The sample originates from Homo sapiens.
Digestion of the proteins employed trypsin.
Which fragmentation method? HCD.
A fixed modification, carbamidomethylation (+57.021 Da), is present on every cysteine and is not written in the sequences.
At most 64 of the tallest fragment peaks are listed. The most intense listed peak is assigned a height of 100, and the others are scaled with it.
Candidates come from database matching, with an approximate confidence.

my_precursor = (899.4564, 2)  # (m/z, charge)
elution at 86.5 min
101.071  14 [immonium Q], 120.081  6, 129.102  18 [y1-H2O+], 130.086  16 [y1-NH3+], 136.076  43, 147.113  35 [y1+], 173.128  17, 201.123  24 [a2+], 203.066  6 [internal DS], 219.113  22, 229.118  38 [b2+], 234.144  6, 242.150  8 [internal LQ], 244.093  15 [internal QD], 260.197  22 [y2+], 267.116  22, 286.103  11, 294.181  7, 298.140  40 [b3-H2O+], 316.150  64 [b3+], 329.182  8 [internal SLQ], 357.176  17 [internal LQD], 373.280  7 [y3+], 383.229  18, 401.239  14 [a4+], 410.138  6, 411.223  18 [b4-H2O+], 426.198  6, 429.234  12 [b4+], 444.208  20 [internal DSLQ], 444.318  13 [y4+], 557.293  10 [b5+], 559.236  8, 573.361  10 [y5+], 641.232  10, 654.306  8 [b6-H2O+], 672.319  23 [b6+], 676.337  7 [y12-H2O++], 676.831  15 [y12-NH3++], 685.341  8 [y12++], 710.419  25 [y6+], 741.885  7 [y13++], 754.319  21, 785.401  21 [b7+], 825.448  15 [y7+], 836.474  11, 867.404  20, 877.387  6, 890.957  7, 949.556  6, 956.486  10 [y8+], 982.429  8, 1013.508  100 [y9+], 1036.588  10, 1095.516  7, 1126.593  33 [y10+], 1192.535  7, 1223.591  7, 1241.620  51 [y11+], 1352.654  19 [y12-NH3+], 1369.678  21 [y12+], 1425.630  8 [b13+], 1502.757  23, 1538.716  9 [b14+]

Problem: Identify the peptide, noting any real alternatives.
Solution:
1. LDSLQDIGMDHQ(+0.98)ALLK (near certain, 99%)

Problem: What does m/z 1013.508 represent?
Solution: The peak at m/z 1013.508 is assigned to y9+, which represents the last 9 residues (GMDHQALLK), charge 1+.